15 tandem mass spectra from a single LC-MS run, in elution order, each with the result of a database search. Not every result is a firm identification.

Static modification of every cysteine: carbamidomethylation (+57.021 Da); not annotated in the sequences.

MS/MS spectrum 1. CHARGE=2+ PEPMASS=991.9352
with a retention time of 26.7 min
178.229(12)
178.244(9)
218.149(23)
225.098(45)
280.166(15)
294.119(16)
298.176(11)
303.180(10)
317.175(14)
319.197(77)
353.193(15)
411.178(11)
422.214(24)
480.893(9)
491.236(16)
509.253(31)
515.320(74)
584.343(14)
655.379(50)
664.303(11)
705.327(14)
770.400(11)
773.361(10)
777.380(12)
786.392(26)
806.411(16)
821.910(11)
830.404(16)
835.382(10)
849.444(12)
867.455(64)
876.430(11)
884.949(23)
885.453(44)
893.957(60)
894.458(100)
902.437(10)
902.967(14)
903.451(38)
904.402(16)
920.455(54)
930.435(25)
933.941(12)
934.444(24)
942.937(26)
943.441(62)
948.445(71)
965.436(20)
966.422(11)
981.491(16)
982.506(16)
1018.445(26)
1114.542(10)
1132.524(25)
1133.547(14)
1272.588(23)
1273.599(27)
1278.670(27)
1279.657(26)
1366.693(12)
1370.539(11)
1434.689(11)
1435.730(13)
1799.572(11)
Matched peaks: [(319.197, "y3"), (515.320, "y5"), (867.455, "y9-98"), (920.455, "b9-98"), (655.379, "y7-98"), (509.253, "b5-98"), (1278.670, "y13-98"), (1018.445, "b9"), (942.937, "precursor-98^2"), (1132.524, "b11-98"), (422.214, "b4-98"), (218.149, "y2"), (965.436, "y9"), (806.411, "b8-98"), (904.402, "b8"), (981.491, "y10-98"), (353.193, "b3"), (280.166, "internal PSL-18"), (584.343, "y6-98"), (298.176, "internal PSL"), (770.400, "y8-98"), (664.303, "y6-18"), (835.382, "y16-98^2")]
Assignment: KSHS[Phospho]SPSLNPDAS[Phospho]PVTAK
Probability: 0.50
Other contenders: KSHSS[Phospho]PSLNPDAS[Phospho]PVTAK - 0.45
Precursor neutral mass: 1981.856 Da

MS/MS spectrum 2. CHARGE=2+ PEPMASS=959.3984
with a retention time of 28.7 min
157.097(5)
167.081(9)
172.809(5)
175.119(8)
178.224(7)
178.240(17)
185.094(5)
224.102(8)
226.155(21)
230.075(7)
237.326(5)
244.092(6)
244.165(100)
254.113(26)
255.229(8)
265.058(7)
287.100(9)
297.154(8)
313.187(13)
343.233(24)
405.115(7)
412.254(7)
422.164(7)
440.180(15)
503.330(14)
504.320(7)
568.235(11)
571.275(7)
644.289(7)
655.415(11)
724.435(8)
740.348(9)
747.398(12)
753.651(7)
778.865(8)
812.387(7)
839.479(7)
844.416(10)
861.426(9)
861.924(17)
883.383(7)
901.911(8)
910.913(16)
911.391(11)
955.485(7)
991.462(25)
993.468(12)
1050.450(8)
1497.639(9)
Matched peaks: [(244.165, "y2"), (254.113, "b3-98"), (343.233, "y3"), (226.155, "y2-18"), (440.180, "b5-98"), (313.187, "internal PSK"), (568.235, "b6-98"), (655.415, "y6"), (167.081, "b2-98"), (724.435, "y7-98"), (412.254, "internal PSKV"), (265.058, "b2"), (883.383, "b9-98"), (405.115, "b4-18")]
Assignment: S[Phospho]PSADQSLDDS[Phospho]PSKVPK
Probability: 0.90
Other contenders: SPS[Phospho]ADQSLDDS[Phospho]PSKVPK - 0.05
Molecular formula: C73H122N20O36P2 | Precursor error: +0.9 ppm | Cleavages seen: 4 of 16 | Precursor neutral mass: 1916.782 Da | Order taken from the database: S1-P2, S3-S11, P12-K14, P16-K17

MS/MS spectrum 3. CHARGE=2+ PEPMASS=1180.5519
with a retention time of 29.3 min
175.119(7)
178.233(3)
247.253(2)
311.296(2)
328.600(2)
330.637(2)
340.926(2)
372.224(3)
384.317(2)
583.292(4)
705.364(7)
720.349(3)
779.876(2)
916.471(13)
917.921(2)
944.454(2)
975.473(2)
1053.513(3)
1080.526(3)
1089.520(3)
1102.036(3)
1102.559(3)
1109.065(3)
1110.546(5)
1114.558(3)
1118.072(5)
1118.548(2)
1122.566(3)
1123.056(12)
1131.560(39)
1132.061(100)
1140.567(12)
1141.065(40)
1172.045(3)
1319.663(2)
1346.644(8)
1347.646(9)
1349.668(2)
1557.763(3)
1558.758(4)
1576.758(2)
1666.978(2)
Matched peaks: [(1132.061, "precursor-98^2+i"), (1131.560, "precursor-98^2"), (916.471, "y8"), (1347.646, "b14-98+i"), (1346.644, "b14-98"), (705.364, "b7"), (175.119, "y1"), (583.292, "y5"), (720.349, "y6"), (944.454, "b19-98^2")]
Assignment: LSYAGGRPPSYAGS[Phospho]PVHHAAER
Probability: 0.75
Other contenders: LSYAGGRPPS[Phospho]YAGSPVHHAAER - 0.10
Precursor neutral mass: 2359.089 Da

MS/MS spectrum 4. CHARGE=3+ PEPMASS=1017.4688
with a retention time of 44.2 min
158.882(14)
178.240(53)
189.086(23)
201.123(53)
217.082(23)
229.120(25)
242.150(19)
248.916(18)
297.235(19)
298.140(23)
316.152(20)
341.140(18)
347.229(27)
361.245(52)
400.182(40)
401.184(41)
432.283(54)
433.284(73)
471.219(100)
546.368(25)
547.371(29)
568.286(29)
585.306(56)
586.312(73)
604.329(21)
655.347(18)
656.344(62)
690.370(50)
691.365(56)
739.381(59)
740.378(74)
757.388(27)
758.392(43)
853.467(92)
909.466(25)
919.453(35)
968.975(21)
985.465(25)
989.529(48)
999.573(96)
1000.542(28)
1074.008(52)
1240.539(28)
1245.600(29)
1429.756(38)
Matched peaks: [(586.312, "y5-18"), (691.365, "y6"), (201.123, "a2"), (989.529, "y9"), (1429.756, "y15"), (347.229, "y3"), (229.120, "b2"), (298.140, "b3-18"), (604.329, "y5"), (316.152, "b3")]
Assignment: VESEES[Phospho]GDEEGKKHGGGGIVANLSEQSLK
Probability: 0.75
Other contenders: VES[Phospho]EESGDEEGKKHGGGGIVANLSEQSLK - 0.10
Precursor neutral mass: 3049.385 Da

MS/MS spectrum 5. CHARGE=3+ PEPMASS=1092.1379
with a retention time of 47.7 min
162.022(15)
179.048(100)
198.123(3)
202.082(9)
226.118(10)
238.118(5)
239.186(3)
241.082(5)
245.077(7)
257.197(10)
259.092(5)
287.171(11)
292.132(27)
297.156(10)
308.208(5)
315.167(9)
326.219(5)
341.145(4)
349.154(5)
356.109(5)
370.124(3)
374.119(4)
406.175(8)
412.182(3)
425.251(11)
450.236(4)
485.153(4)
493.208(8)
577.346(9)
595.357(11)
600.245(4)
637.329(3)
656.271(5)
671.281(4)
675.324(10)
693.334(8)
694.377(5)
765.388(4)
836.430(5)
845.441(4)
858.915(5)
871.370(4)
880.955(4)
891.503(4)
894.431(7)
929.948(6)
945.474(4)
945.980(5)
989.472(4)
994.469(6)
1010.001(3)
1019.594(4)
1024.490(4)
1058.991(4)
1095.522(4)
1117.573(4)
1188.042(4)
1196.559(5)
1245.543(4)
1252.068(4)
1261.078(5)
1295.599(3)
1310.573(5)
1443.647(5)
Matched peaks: [(179.048, "y1"), (292.132, "y2"), (425.251, "internal PQAK"), (595.357, "b6-98"), (226.118, "internal PQ"), (257.197, "b2"), (297.156, "internal PQA"), (675.324, "b6-18"), (315.167, "internal SGGL"), (202.082, "internal SGG"), (493.208, "y5"), (406.175, "y4"), (693.334, "b6"), (245.077, "internal ED"), (894.431, "b18^2"), (929.948, "b19^2"), (994.469, "b20^2"), (259.092, "internal EE"), (349.154, "y3"), (326.219, "b3-98"), (945.980, "b20-98^2+i"), (656.271, "y6"), (858.915, "b17^2"), (241.082, "internal EE-18"), (1196.559, "b24-98^2"), (1261.078, "b25-98^2"), (356.109, "internal EED-18"), (1019.594, "b10-98"), (880.955, "b19-98^2"), (845.441, "b18-98^2"), (891.503, "b9-98"), (989.472, "b9"), (1188.042, "b23^2"), (1117.573, "b10"), (341.145, "internal PDGA"), (1058.991, "b21^2"), (374.119, "internal EED"), (1245.543, "b24^2"), (945.474, "b20-98^2"), (412.182, "internal PDGAA"), (198.123, "internal PQ-28"), (1010.001, "b21-98^2"), (239.186, "b2-18"), (637.329, "internal PQAKPD")]
Assignment: KKS[Phospho]PATPQAKPDGAAGMAAEEEEDEYSGGLC
Probability: 0.95
Other contenders: none
Molecular formula: C132H209N36O55PS2 | Precursor error: +2.3 ppm | Cleavages seen: 17 of 30 | Precursor neutral mass: 3273.392 Da | Order taken from the database: S3-T6, P7-A9, P11-M17

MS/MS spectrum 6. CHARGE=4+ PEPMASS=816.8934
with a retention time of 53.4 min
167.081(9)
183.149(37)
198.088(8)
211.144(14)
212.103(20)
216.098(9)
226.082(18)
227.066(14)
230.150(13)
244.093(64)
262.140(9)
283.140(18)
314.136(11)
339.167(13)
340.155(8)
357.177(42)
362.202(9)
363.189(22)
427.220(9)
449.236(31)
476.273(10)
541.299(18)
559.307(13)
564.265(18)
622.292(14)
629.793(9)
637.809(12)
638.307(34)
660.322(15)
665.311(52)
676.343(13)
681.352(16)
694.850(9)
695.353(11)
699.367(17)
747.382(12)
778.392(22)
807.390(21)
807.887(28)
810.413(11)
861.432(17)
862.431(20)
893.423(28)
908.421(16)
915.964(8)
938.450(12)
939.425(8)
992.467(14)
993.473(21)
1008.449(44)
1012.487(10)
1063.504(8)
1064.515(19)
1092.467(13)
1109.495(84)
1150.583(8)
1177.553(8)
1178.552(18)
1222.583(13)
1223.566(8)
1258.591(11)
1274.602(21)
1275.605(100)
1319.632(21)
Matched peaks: [(665.311, "y6"), (449.236, "y4"), (893.423, "y8"), (778.392, "y7"), (541.299, "b5-18"), (564.265, "y5"), (699.367, "b7-98"), (681.352, "y18^3"), (908.421, "b16-18^2"), (1092.467, "b10-18"), (559.307, "b5"), (314.136, "b3-18"), (1012.487, "b10-98"), (362.202, "y3"), (427.220, "internal PTDI"), (1177.553, "b21-18^2"), (1223.566, "b11")]
Assignment: ETTKVGT[Phospho]PTDIHSEKELPITNDITDSSQK
Probability: 0.60
Other contenders: ETTKVGTPT[Phospho]DIHSEKELPITNDITDSSQK - 0.10; ET[Phospho]TKVGTPTDIHSEKELPITNDITDSSQK - 0.05
Precursor neutral mass: 3263.544 Da
Apparently also in the isolation window: QDLPNAMNAAEITDK (2+), giving b2 244.093, y2 262.140, b3 357.177, y3 363.189, y4 476.273, y8 861.432, y9 992.467, y10 1063.504, y12 1274.602

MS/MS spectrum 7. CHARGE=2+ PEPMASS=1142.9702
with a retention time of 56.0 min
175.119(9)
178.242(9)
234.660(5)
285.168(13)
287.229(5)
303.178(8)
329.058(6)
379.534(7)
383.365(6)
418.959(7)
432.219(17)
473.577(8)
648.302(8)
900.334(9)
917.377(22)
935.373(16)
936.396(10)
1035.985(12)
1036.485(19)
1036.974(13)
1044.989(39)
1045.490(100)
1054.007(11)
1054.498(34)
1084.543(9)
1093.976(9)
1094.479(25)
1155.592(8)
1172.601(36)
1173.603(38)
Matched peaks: [(1173.603, "y9+i"), (1172.601, "y9"), (917.377, "y14^2"), (432.219, "y3"), (285.168, "b2"), (1093.976, "precursor-98^2"), (900.334, "b7-98"), (175.119, "y1"), (1155.592, "y9-17"), (648.302, "y5"), (303.178, "y2")]
Assignment: RQS[Phospho]S[Phospho]SYEDPWKITDEQR
Probability: 0.25
Other contenders: RQS[Phospho]SS[Phospho]YEDPWKITDEQR - 0.20; RQSS[Phospho]S[Phospho]YEDPWKITDEQR - 0.20; RQS[Phospho]SSY[Phospho]EDPWKITDEQR - 0.15
Precursor neutral mass: 2283.926 Da

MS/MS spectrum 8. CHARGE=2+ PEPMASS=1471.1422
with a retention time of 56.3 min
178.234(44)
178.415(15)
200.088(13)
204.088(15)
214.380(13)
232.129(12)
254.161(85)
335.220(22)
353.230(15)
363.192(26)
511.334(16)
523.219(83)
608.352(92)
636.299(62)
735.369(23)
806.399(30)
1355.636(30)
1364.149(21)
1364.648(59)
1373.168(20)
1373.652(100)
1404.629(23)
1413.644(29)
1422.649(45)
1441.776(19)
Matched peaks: [(608.352, "b6-98"), (254.161, "b2"), (523.219, "y4"), (636.299, "y5"), (806.399, "y7"), (363.192, "y3"), (735.369, "y6"), (335.220, "b3-18"), (353.230, "b3")]
Assignment: RPVSVS[Phospho]PSSS[Phospho]QEISENQYAVICSEK
Probability: 0.15
Other contenders: RPVSVS[Phospho]PSS[Phospho]SQEISENQYAVICSEK - 0.15; RPVSVS[Phospho]PSSSQEIS[Phospho]ENQYAVICSEK - 0.15; RPVSVS[Phospho]PS[Phospho]SSQEISENQYAVICSEK - 0.15
Precursor neutral mass: 2940.270 Da

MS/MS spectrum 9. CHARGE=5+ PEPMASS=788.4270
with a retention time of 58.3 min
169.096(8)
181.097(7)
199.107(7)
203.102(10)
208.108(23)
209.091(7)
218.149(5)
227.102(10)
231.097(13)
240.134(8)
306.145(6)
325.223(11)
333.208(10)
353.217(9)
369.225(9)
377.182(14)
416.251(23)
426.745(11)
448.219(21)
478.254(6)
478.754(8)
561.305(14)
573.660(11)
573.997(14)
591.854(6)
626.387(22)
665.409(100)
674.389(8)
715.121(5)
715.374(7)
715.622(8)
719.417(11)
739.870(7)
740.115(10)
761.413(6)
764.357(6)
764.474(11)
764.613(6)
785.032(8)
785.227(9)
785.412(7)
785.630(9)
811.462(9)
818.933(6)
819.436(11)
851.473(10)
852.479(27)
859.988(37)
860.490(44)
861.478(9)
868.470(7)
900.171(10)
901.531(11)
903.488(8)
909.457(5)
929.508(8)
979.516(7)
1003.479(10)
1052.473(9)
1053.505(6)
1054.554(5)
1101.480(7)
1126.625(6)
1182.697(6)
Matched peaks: [(665.409, "y6"), (860.490, "y17^2+i"), (859.988, "y17^2"), (208.108, "b2-18"), (448.219, "b5-17"), (573.997, "y17^3+i"), (561.305, "b6-17"), (377.182, "b4-17"), (325.223, "internal PVK"), (764.474, "y7"), (573.660, "y17^3"), (719.417, "y14^2"), (901.531, "y8"), (851.473, "y17-17^2"), (333.208, "y6^2"), (369.225, "y3"), (811.462, "y16^2"), (785.227, "precursor-17^5+i"), (353.217, "internal PAAL"), (240.134, "internal PAA"), (674.389, "b7-17"), (169.096, "internal PA"), (785.032, "precursor-17^5"), (199.107, "internal TP"), (181.097, "internal TP-18"), (209.091, "b2-17"), (1182.697, "y11"), (306.145, "b3-17"), (591.854, "y11^2")]
Assignment: QPPAALIKPASS[Phospho]PPSQSASPVKPPSPGTPALHVPAKPPR
Probability: 0.30
Other contenders: QPPAALIKPASSPPSQSAS[Phospho]PVKPPSPGTPALHVPAKPPR - 0.15; QPPAALIKPAS[Phospho]SPPSQSASPVKPPSPGTPALHVPAKPPR - 0.05
Precursor neutral mass: 3937.099 Da

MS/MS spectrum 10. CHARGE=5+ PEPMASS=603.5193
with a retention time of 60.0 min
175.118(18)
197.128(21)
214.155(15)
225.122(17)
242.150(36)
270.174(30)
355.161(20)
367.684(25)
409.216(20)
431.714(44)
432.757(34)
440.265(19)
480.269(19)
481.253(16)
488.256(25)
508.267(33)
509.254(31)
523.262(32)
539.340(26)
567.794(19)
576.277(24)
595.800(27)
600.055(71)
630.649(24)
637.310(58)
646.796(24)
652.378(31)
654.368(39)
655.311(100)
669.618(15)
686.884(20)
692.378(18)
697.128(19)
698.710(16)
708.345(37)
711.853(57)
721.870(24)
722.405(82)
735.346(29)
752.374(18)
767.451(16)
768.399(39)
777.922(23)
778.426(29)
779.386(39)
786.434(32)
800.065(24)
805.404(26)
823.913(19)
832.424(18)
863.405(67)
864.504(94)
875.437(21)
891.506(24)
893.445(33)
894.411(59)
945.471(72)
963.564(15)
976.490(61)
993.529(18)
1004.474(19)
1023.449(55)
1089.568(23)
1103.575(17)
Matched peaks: [(864.504, "y7"), (722.405, "y13-98^2"), (654.368, "y5"), (242.150, "b2"), (432.757, "y7^2"), (786.434, "y14-98^2"), (652.378, "y11^2"), (270.174, "y4^2"), (539.340, "y4"), (891.506, "y16-98^2"), (686.884, "y12-98^2"), (567.794, "b11^2"), (225.122, "b2-17"), (767.451, "y6"), (214.155, "a2"), (963.564, "y8")]
Assignment: LQDVIHVQGGSPLQAS[Phospho]PDKVPLDVHRK
Probability: 0.90
Other contenders: none
Molecular formula: C129H214N39O42P | Precursor error: +1.8 ppm | Cleavages seen: 8 of 26 | Precursor neutral mass: 3012.560 Da | Order taken from the database: L1-Q2, D3-S11, P12-S16, P17-K19, V24-K27

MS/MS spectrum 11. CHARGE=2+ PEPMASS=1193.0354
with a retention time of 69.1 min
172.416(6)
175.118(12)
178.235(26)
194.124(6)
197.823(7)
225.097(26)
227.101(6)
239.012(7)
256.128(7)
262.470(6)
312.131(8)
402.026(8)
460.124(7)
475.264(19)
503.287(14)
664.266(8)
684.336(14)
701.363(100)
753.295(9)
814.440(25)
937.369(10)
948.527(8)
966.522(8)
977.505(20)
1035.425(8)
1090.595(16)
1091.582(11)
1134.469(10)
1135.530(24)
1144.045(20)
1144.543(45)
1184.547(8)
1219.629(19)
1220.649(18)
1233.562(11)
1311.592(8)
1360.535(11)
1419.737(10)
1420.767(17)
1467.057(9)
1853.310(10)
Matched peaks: [(701.363, "y6"), (1144.543, "precursor-98^2+i"), (225.097, "b2"), (814.440, "y7"), (977.505, "y8"), (1144.045, "precursor-98^2"), (1219.629, "y10"), (475.264, "y4"), (1090.595, "y9"), (684.336, "y6-17"), (175.118, "y1"), (1419.737, "y12"), (312.131, "b3"), (227.101, "internal PE")]
Assignment: HSSATES[Phospho]ADSIEIYIPEAQTR
Probability: 0.55
Other contenders: HSSAT[Phospho]ESADSIEIYIPEAQTR - 0.30; HSS[Phospho]ATESADSIEIYIPEAQTR - 0.10
Precursor neutral mass: 2384.056 Da

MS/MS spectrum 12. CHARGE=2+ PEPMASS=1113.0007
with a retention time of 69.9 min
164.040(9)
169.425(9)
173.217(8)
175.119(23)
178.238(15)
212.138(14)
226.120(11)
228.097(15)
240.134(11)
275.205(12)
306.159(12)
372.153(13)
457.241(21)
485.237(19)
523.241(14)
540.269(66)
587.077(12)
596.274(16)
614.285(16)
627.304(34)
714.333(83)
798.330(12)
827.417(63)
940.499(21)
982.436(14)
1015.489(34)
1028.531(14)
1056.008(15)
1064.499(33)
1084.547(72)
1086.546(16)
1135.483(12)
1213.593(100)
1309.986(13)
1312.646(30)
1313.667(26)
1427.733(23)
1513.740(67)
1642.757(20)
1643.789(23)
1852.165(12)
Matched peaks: [(1213.593, "y11"), (714.333, "y6"), (1084.547, "y10"), (1513.740, "y14"), (540.269, "y4"), (827.417, "y7"), (627.304, "y5"), (1312.646, "y12"), (175.119, "y1"), (940.499, "y8"), (1642.757, "y15"), (485.237, "b6-98"), (614.285, "b7-98"), (228.097, "b3-18"), (523.241, "y4-17"), (372.153, "b5-98"), (306.159, "y2")]
Assignment: SSAGS[Phospho]LESNVEGSIISSPHMR
Probability: 0.55
Other contenders: SS[Phospho]AGSLESNVEGSIISSPHMR - 0.25; S[Phospho]SAGSLESNVEGSIISSPHMR - 0.15
Precursor neutral mass: 2223.987 Da

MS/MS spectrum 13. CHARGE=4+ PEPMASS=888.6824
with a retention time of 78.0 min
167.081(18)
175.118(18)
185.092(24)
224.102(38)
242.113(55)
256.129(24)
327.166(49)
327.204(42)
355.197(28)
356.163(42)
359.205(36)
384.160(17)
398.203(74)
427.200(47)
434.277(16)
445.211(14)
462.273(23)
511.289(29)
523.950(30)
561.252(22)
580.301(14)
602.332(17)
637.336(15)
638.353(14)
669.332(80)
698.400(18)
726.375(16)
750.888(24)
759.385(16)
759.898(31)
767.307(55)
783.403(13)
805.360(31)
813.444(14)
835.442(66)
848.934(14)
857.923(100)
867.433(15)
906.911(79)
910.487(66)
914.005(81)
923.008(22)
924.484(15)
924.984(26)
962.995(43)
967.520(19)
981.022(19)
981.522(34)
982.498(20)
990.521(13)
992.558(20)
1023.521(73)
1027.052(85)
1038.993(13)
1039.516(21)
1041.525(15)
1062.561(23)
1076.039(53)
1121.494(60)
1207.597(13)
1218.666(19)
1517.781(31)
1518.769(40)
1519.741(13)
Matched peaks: [(669.332, "y7-98"), (1023.521, "y11-98"), (1121.494, "y11"), (767.307, "y7"), (242.113, "internal PSG"), (224.102, "internal PSG-18"), (359.205, "y3"), (1517.781, "b15-98"), (355.197, "internal GLPS"), (256.129, "internal SPA"), (462.273, "internal PPPGL"), (561.252, "y11^2"), (698.400, "b6"), (175.118, "y1"), (602.332, "b11^2"), (384.160, "y7^2"), (759.385, "b15-98^2"), (1207.597, "b24-17^2")]
Assignment: RLNNLSPASHLASSS[Phospho]PPPGLPSGLPSGLPSGS[Phospho]PSR
Probability: 0.20
Other contenders: RLNNLSPASHLAS[Phospho]SSPPPGLPSGLPSGLPSGS[Phospho]PSR - 0.10; RLNNLSPASHLASS[Phospho]SPPPGLPSGLPSGLPSGS[Phospho]PSR - 0.10; RLNNLSPASHLASSSPPPGLPS[Phospho]GLPSGLPSGS[Phospho]PSR - 0.05
Precursor neutral mass: 3550.700 Da

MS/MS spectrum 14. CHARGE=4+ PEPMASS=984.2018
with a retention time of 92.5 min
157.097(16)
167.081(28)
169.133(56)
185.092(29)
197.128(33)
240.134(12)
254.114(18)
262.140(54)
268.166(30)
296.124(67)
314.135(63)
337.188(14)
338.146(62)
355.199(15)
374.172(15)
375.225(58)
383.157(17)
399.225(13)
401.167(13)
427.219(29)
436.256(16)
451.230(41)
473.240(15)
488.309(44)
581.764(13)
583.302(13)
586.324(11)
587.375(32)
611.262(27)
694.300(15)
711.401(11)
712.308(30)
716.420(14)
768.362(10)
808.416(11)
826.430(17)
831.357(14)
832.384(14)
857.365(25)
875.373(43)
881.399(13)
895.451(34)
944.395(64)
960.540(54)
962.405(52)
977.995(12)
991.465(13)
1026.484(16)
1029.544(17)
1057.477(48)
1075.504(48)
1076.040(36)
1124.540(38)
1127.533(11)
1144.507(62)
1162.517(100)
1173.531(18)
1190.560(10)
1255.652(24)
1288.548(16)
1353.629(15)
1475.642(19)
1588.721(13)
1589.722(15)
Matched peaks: [(1162.517, "b10"), (296.124, "internal PSE-18"), (944.395, "b8-18"), (314.135, "internal PSE"), (1144.507, "b10-18"), (338.146, "b3"), (375.225, "y3"), (169.133, "internal PV-28"), (960.540, "y8"), (262.140, "y2"), (962.405, "b8"), (1057.477, "b9-18"), (488.309, "y4"), (875.373, "b7"), (451.230, "b4"), (1124.540, "y20-98^2"), (197.128, "internal PV"), (587.375, "y5"), (712.308, "b6"), (268.166, "internal PVA"), (427.219, "internal PSEL"), (185.092, "internal SP"), (167.081, "internal SP-18"), (611.262, "b5"), (857.365, "b7-18"), (1255.652, "y11-98"), (1475.642, "b13"), (1173.531, "y20^2"), (157.097, "internal SP-28"), (1026.484, "y18-98^2"), (473.240, "internal PFEV"), (694.300, "b6-18"), (374.172, "internal PFE"), (355.199, "internal PVAS"), (1589.722, "b14+i"), (1353.629, "y11"), (716.420, "y6"), (581.764, "b10^2"), (401.167, "internal SPSE"), (1588.721, "b14"), (991.465, "y26^3"), (1127.533, "y9"), (586.324, "internal PFEVI")]
Assignment: AEHICTYSLSPSELPVASVEKDS[Phospho]PES[Phospho]PFEVIIDK
Probability: 0.70
Other contenders: AEHICTYSLSPSELPVAS[Phospho]VEKDSPES[Phospho]PFEVIIDK - 0.25
Precursor neutral mass: 3932.778 Da

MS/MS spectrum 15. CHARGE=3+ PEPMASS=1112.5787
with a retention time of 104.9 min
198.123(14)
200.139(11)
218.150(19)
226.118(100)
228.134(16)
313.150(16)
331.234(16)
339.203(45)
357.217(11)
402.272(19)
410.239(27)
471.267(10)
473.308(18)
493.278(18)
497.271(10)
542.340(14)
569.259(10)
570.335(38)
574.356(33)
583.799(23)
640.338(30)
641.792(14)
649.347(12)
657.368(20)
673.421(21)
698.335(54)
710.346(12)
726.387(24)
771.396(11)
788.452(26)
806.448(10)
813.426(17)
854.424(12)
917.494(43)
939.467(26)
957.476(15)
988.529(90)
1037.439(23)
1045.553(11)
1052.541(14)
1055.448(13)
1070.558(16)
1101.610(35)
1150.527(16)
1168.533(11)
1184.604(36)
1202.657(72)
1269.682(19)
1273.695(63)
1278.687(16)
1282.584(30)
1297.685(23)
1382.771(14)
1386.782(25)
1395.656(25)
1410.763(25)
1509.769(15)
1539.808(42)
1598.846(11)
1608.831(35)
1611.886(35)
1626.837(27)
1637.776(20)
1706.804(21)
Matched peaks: [(226.118, "internal PQ"), (988.529, "y10"), (1202.657, "y12"), (1273.695, "y13"), (698.335, "b13^2"), (339.203, "internal PQL"), (917.494, "y9"), (1539.808, "b15-98"), (570.335, "b5"), (1184.604, "b12-98"), (1611.886, "y16"), (1101.610, "y11"), (574.356, "y6"), (640.338, "b6-17"), (1282.584, "b12"), (410.239, "internal PQLA"), (1626.837, "b16-98"), (788.452, "y8"), (1410.763, "b14-98"), (1386.782, "y14"), (1395.656, "b13"), (726.387, "b7-98"), (1037.439, "b10-18"), (1297.685, "b13-98"), (1706.804, "b16-18"), (673.421, "y7"), (1637.776, "b15"), (657.368, "b6"), (402.272, "y4"), (218.150, "y2"), (473.308, "y5"), (813.426, "b8-98"), (331.234, "y3"), (313.150, "internal SPQ"), (1150.527, "b11-18"), (228.134, "internal IN"), (1070.558, "b11-98"), (957.476, "b10-98"), (198.123, "internal PQ-28"), (542.340, "a5"), (641.792, "b12^2"), (1055.448, "b10"), (649.347, "b13-98^2"), (200.139, "y2-18"), (1168.533, "b11"), (471.267, "b4"), (806.448, "y16^2")]
Assignment: RLSNVSS[Phospho]SGSINLLESPQLATLAEDVTAALAK
Probability: 0.50
Other contenders: RLSNVSSS[Phospho]GSINLLESPQLATLAEDVTAALAK - 0.40
Precursor neutral mass: 3334.714 Da

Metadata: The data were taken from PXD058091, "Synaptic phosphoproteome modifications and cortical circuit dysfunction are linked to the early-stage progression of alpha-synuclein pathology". The specimen is from Mus musculus. Recorded for this sample: strain: C57; material: sensorimotor cortex homogenate; treatment: alpha-synuclein preformed fibrils; time: 3 months post-injection; extract: phosphopeptide enrichment (PolyMAC). Proteolytic enzyme: trypsin. These are HCD spectra acquired on Orbitrap Fusion Lumos.